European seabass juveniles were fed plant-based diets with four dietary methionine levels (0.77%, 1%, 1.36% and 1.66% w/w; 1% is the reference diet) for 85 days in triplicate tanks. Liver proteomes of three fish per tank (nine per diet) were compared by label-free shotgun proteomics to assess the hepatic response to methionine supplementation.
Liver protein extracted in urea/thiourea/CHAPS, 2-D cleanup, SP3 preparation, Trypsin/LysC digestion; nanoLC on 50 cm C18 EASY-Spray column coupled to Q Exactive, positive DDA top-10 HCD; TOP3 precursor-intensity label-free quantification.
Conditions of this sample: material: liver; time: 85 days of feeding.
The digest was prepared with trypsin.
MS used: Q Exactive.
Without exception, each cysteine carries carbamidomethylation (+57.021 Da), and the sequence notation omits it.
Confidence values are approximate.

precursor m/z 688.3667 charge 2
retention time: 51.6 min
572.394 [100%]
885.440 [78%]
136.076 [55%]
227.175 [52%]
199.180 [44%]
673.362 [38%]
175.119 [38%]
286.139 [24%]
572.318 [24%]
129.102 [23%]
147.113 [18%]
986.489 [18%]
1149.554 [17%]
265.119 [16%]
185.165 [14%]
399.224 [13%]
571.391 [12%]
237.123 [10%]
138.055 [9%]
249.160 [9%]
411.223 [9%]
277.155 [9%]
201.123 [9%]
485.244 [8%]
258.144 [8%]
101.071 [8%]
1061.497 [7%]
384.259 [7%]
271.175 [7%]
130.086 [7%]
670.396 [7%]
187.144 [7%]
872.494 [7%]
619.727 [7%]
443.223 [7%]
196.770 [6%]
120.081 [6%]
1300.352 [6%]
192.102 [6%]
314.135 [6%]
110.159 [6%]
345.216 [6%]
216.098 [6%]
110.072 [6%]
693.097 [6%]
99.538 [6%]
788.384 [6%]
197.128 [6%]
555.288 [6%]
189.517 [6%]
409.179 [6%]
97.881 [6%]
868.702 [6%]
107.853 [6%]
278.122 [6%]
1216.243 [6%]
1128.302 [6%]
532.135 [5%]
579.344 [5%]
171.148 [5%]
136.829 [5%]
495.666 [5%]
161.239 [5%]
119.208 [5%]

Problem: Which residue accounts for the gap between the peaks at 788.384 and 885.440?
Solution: The gap comes to 97.056. The residue that fits is proline (P), residue mass 97.053.

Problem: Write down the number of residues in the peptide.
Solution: Length: 12 residues.

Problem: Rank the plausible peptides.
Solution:
1) ILYTPDTPATQR (99%)

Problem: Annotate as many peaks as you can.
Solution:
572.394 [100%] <?>
885.440 [78%] <y8+>
136.076 [55%] <imm. Y>
227.175 [52%] <b2+>
199.180 [44%] <a2+>
673.362 [38%] <y6+>
175.119 [38%] <y1+>
286.139 [24%] <?>
572.318 [24%] <y5+>
129.102 [23%] <?>
147.113 [18%] <?>
986.489 [18%] <y9+>
1149.554 [17%] <y10+>
265.119 [16%] <int. YT>
185.165 [14%] <?>
399.224 [13%] <?>
571.391 [12%] <?>
237.123 [10%] <int. YT-CO>
138.055 [9%] <?>
249.160 [9%] <int. LY-CO>
411.223 [9%] <?>
277.155 [9%] <int. LY>
201.123 [9%] <?>
485.244 [8%] <?>
258.144 [8%] <?>
101.071 [8%] <imm. Q>
1061.497 [7%] <?>
384.259 [7%] <?>
271.175 [7%] <?>
130.086 [7%] <?>
670.396 [7%] <?>
187.144 [7%] <?>
872.494 [7%] <?>
619.727 [7%] <?>
443.223 [7%] <y8++>
196.770 [6%] <?>
120.081 [6%] <?>
1300.352 [6%] <?>
192.102 [6%] <?>
314.135 [6%] <int. TPD>
110.159 [6%] <?>
345.216 [6%] <?>
216.098 [6%] <?>
110.072 [6%] <?>
693.097 [6%] <?>
99.538 [6%] <?>
788.384 [6%] <y7+>
197.128 [6%] <?>
555.288 [6%] <y5-NH3+>
189.517 [6%] <?>
409.179 [6%] <?>
97.881 [6%] <?>
868.702 [6%] <?>
107.853 [6%] <?>
278.122 [6%] <?>
1216.243 [6%] <?>
1128.302 [6%] <?>
532.135 [5%] <?>
579.344 [5%] <?>
171.148 [5%] <?>
136.829 [5%] <?>
495.666 [5%] <?>
161.239 [5%] <?>
119.208 [5%] <?>